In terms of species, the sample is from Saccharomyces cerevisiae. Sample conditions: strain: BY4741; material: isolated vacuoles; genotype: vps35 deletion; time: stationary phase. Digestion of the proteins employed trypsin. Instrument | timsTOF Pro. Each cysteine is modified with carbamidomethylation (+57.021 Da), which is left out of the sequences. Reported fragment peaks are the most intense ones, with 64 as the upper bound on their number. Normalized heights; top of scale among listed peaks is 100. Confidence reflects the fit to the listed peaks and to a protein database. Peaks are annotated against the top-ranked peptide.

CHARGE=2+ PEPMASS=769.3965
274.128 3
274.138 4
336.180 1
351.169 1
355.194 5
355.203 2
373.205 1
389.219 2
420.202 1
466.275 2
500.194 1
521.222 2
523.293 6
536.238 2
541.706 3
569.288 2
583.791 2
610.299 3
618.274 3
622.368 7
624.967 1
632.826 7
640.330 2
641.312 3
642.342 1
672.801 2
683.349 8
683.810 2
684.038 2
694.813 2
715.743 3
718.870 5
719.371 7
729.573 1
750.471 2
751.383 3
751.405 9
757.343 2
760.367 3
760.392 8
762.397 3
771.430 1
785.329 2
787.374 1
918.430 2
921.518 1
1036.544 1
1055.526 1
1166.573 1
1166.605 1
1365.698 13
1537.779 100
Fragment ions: p = 1537.779, y12 = 1365.698, y6 = 751.405, y12^2 = 683.349, p-18^2 = 760.392, y13^2 13C = 719.371, y11^2 = 632.826, y5 = 622.368, y4 = 523.293, y13^2 = 718.870, b4-18 = 355.194, b3 = 274.138, y3 = 466.275, b4 = 373.205, y9 = 1036.544, y8 = 921.518, b8 = 787.374
Putative IDs: {"TATVEDGIEVGYRK": "99%"}
Mods: none
Formula: C66H108N18O24
Calculated mass: 1536.7784 Da
Precursor error: +0.0 ppm
Share of listed intensity explained: 73%
Cleavages seen: 10 of 13
Measured neutral mass: 1536.778 Da
Residues whose order the peaks leave open: G7-I8, Y12-K14